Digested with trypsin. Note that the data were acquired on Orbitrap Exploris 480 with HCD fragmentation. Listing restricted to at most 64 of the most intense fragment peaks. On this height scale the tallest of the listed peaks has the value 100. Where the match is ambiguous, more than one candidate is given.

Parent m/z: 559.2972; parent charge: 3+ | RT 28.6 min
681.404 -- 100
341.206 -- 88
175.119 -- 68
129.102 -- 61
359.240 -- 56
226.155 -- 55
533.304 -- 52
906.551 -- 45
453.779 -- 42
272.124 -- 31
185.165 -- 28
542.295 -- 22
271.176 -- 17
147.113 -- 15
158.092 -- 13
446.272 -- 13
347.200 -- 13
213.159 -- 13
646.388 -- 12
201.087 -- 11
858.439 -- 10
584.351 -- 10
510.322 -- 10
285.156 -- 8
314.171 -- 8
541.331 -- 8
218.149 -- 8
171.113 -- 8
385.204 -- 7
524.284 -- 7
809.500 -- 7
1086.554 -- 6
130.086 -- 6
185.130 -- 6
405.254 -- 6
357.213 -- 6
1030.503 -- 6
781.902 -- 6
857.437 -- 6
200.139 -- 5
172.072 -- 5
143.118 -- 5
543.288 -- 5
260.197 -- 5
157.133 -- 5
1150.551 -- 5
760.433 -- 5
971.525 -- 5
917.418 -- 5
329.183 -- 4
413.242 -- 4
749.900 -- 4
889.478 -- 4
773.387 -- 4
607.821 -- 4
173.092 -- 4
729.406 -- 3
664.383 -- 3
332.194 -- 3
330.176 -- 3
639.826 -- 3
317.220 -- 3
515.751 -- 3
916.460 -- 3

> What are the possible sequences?
IGNLKGGM[+15.9949]ENISVTAR (prob. 99%)

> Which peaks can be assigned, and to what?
{"y1": 175.119, "y3": 347.200, "y4": 446.272, "y5": 533.304, "y6": 646.388, "y7": 760.433, "y8": 889.478, "y11": 1150.551, "y12^2": 639.826, "y15^2": 781.902, "b2": 171.113, "b3": 285.156, "b9": 916.460, "b10": 1030.503, "b10^2": 515.751, "y1-17": 158.092, "y3-17": 330.176, "y11-64": 1086.554, "y15-64^2": 749.900, "y15-17^2": 773.387, "b8-18^2": 385.204, "a2": 143.118}

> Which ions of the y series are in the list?
y1, y3, y4, y5, y6, y7, y8, y11, y12 and y15.

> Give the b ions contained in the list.
b2, b3, b9 and b10.

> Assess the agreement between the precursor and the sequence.
Theoretical m/z = 559.2980, thus error = -1.5 ppm.